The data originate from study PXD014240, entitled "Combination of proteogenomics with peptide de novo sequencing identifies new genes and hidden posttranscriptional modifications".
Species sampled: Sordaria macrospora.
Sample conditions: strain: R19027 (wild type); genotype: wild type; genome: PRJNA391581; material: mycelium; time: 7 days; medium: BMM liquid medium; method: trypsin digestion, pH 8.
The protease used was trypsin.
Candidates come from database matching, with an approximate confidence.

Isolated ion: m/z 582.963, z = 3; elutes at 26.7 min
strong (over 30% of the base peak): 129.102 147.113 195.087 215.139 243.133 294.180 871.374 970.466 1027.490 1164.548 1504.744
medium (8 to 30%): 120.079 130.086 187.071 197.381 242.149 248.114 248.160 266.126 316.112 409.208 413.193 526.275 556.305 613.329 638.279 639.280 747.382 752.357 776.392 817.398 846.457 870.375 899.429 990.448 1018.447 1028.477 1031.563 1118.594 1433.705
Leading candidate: LEADEASGKVEELQTK, firm
Modifications: none; Chemical formula: C73H123N19O30; Calculated mass: 1745.8683 Da; Intensity explained: 32%; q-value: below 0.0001; Taxon: Sordaria macrospora; Observed mass: 1745.867 Da
Peaks accounted for: 129.102 [y1-H2O], 130.086 [y1-NH3], 147.113 [y1], 215.139 [a2], 243.133 [b2], 248.160 [y2], 316.112 [int EAD], 747.382 [y6], 817.398 [y15++], 846.457 [y7], 1031.563 [y9], 1118.594 [y10], 1433.705 [y13], 1504.744 [y14]
Another precursor seems to contribute: HGAFIGGDDFK (2+), giving 195.087 [b2], 266.126 [b3], 294.180 [y2], 409.208 [y3], 413.193 [b4], 526.275 [b5], 638.279 [y6], 870.375 [b9]